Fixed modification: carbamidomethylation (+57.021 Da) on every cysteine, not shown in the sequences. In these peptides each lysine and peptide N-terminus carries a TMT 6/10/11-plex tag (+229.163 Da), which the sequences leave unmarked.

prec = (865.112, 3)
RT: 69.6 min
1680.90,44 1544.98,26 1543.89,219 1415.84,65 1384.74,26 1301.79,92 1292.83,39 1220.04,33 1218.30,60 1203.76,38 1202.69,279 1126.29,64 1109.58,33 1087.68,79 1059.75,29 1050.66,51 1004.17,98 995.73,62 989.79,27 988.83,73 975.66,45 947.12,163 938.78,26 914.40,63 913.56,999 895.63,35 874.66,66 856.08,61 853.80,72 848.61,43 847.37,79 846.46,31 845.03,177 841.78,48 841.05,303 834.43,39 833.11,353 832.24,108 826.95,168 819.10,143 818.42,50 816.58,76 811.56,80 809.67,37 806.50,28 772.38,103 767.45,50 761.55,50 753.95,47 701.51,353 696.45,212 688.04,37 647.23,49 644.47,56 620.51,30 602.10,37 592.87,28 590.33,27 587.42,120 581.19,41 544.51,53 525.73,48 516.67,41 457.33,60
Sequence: ISCGGGINVDVNQHPDGGPGGK
Posterior probability: 99%
Share of listed intensity explained: 65%; Backbone bonds with an ion: 15 of 21; Protein match: Zinc finger protein 503 (ZNF503, Q96F45); Protein positions: 284-305; Organism: Homo sapiens
Peaks accounted for: 457.33 [y_8++]; 587.42 [y_4]; 590.33 [b_3]; 644.47 [y_5]; 696.45 [y_12++]; 701.51 [y_6]; 753.95 [y_13++]; 761.55 [b_6]; 772.38 [b_13++]; 816.58 [y_7]; 832.24 [b_14-H2O++]; 841.05 [b_14++]; 874.66 [b_7]; 895.63 [y_8-H2O]; 913.56 [y_8]; 914.40 [y_8 M+1]; 947.12 [b_16++]; 975.66 [b_17++]; 1004.17 [b_18++]; 1050.66 [y_9]; 1087.68 [b_9]; 1109.58 [b_21++]; 1126.29 [y_21++]; 1202.69 [b_10]; 1203.76 [b_10 M+1]; 1292.83 [y_11]; 1301.79 [b_11]; 1415.84 [b_12]; 1543.89 [b_13]; 1544.98 [b_13 M+1]; 1680.90 [b_14]

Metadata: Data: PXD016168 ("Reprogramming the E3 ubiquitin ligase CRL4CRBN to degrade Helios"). Taxonomy: Homo sapiens. Sample conditions: run type: fraction series; strain: Jurkat; material: cells; health: T-cell acute lymphoblastic leukemia cell line; time: 4 hours; tmt channels: vehicle (DMSO) x3, ALV1 1 µM, ALV2 1 µM; fraction: 18. Protease used: trypsin. The measurements used Orbitrap Fusion Lumos as the mass spectrometer and CID for fragmentation. The fragment scans are low resolution (about ±0.5 m/z).